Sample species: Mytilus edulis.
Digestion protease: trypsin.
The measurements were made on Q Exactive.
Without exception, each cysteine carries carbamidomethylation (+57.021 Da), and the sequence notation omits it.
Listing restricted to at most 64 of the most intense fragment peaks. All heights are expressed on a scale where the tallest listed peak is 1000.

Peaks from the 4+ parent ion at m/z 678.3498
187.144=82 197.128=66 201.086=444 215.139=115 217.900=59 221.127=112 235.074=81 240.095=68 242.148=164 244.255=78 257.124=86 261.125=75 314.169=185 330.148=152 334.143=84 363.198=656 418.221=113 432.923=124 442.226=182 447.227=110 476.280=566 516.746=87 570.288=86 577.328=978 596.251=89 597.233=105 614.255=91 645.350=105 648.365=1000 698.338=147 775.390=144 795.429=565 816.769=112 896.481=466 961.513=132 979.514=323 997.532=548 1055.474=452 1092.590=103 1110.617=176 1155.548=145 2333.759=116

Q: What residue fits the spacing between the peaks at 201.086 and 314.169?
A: It works out to 113.083, which fits leucine or isoleucine (L/I) (residue mass 113.084).

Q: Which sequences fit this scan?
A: {"AELQQQDNQVLM(ox)SVITTFATITSR": "99%"}

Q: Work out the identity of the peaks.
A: {"187.144": "IT-CO internal", "197.128": "IT-H2O internal", "201.086": "b2", "215.139": "IT internal", "235.074": "M(ox)S internal", "242.148": "LQ internal", "257.124": "QQ internal", "261.125": "LM(ox) internal", "314.169": "b3", "334.143": "M(ox)SV internal", "363.198": "y3", "442.226": "b4", "447.227": "VLM(ox)S internal", "476.280": "y4", "570.288": "b5", "577.328": "y5", "648.365": "y6", "698.338": "b6", "795.429": "y7", "896.481": "y8", "979.514": "y9-H2O", "997.532": "y9", "1055.474": "b9", "1092.590": "y10-H2O", "1110.617": "y10"}

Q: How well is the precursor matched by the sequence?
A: The error is +2.1 ppm, given a calculated m/z of 678.3484.

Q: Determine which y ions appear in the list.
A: y3, y4, y5, y6, y7, y8, y9 and y10.

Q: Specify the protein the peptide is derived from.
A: MFN2 (MEDL_27245, A0A8S3RX23), residues 529 to 552.

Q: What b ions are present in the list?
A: b2, b3, b4, b5, b6 and b9.